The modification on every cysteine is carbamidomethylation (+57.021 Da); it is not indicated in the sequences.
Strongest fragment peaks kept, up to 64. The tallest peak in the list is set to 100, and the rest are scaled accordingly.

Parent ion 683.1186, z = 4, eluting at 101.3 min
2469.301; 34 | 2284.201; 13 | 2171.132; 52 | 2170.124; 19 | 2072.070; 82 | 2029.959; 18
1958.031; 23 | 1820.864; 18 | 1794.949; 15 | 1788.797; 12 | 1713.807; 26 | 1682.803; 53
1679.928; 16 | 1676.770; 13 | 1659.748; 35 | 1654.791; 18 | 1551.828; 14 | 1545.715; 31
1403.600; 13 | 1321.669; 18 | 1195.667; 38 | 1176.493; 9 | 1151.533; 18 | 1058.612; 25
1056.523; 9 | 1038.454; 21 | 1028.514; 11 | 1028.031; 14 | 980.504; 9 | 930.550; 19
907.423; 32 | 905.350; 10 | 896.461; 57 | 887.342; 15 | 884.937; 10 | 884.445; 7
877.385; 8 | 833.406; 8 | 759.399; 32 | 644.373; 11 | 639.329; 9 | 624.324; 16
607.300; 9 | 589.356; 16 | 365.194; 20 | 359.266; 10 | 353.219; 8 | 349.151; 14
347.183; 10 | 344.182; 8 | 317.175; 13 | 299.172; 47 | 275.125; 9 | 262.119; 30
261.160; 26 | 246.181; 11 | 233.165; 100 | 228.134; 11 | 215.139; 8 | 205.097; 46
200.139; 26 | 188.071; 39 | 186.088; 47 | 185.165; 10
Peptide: FLANLVNYDKENIHQDIITELVK
Confidence in the match: 99%
Mods: none
Formula: C124H197N31O38
Precursor mass error: +0.6 ppm
Matched intensity: 40%
Bonds covered: 14 of 22
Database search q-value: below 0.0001
Source protein: Dynein heavy chain coiled coil stalk domain-containing protein (g.22161, A0A1B6F861)
Protein positions: 126-148
Precursor neutral mass: 2728.445 Da
Order not shown by the fragments: F1-L2, A3-N4, E11-I13, D16-I18, T19-E20, V22-K23
Fragment ions: 233.165: a2 | 246.181: y2 | 261.160: b2 | 299.172: int LAN | 344.182: int ITE | 359.266: y3 | 589.356: y5 | 930.550: y8 | 1028.031: y17-NH3++ | 1058.612: y9 | 1195.667: y10 | 1551.828: y13 | 1679.928: y14 | 1794.949: y15 | 1958.031: y16 | 2072.070: y17 | 2171.132: y18 | 2284.201: y19 | 2469.301: y21
Probably co-isolated: NLHHFEEMLHDAANQLK [z=3] - 228.134: b2 | 365.194: b3 | 644.373: y6 | 759.399: y7 | 896.461: y8 | 1151.533: b9 | 1682.803: y14

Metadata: Experimental condition: organism: Cuerna striata; material: spermatostyles (pooled from several males); extract: SDS-PAGE gel slice, in-gel tryptic digest; fraction: gel slice 2. The peptides result from digestion with trypsin. The instrument in this experiment was Orbitrap Fusion Lumos.